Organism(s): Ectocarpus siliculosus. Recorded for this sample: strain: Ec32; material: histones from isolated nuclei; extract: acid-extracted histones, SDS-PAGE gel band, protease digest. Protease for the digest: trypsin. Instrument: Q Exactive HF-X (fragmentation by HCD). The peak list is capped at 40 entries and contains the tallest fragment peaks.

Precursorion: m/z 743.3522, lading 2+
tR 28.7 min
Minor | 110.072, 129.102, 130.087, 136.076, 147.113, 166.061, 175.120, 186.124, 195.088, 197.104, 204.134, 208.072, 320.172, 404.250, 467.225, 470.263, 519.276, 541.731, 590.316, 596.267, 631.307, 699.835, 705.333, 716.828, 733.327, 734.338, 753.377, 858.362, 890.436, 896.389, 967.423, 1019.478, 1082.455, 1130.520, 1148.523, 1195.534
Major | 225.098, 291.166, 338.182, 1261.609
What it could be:
#1 SHLEEHYADLSGK (very strong)
Monoisotopic mass: 1484.6896 Da | Error: +0.2 ppm | Explained intensity: 89% | Backbone bonds with an ion: 12 of 12 | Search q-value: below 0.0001 | From protein: nucleoside-diphosphate kinase (Esi_0039_0135, D7G016) | Taxon: Ectocarpus siliculosus | Order not fixed by the main ion series: none
Annotated peaks:
| m/z | ion |
|---|---|
| 110.072 | immonium H |
| 129.102 | y1-18 |
| 130.087 | y1-17 |
| 136.076 | immonium Y |
| 147.113 | y1 |
| 186.124 | y2-18 |
| 197.104 | a2 |
| 204.134 | y2 |
| 225.098 | b2 |
| 291.166 | y3 |
| 320.172 | b3-18 |
| 338.182 | b3 |
| 404.250 | y4 |
| 467.225 | b4 |
| 519.276 | y5 |
| 541.731 | b9(2+) |
| 590.316 | y6 |
| 596.267 | b5 |
| 631.307 | y11(2+) |
| 699.835 | y12(2+) |
| 705.333 | a6 |
| 733.327 | b6 |
| 753.377 | y7 |
| 890.436 | y8 |
| 896.389 | b7 |
| 967.423 | b8 |
| 1019.478 | y9 |
| 1082.455 | b9 |
| 1130.520 | y10-18 |
| 1148.523 | y10 |
| 1195.534 | b10 |
| 1261.609 | y11 |